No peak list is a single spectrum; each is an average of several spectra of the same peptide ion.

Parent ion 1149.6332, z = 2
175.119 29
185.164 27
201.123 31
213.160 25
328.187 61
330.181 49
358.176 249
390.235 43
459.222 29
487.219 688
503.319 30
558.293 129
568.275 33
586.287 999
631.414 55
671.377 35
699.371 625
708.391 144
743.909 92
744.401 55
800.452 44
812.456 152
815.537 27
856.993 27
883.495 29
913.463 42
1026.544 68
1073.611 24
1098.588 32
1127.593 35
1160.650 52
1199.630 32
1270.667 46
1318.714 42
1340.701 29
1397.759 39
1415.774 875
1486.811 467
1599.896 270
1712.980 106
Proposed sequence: Q(pyro)FVEVIIAPSASEEALKITAAK
Confidence in the match: 99%
Molecular formula: C105H172N24O33
Cleavages seen: 13 of 21
Protein: Bifunctional purine biosynthesis protein PurH (purH, P15639)
Residues the ladder does not order: Q1-V3, S10-A11, A15-L16, T19-K22
Fragment matches: {"y4": 390.235, "y5": 503.319, "y6": 631.414, "y8": 815.537, "y10": 1073.611, "y11": 1160.650, "y13": 1318.714, "y14": 1415.774, "y14(2+)": 708.391, "y15": 1486.811, "y15(2+)": 743.909, "y16": 1599.896, "y16(2+)": 800.452, "y17": 1712.980, "y17(2+)": 856.993, "b3": 358.176, "b4": 487.219, "b5": 586.287, "b6": 699.371, "b7": 812.456, "b8": 883.495, "y2-NH3": 201.123, "y14-H2O": 1397.759, "b5-H2O": 568.275, "a3": 330.181, "a4": 459.222, "a5": 558.293, "a6": 671.377, "int VI-CO": 185.164, "int VI": 213.160, "int VEV": 328.187, "y15(2+) iso1": 744.401}

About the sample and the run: Organism of origin: Escherichia coli. Fragmentation was carried out by HCD.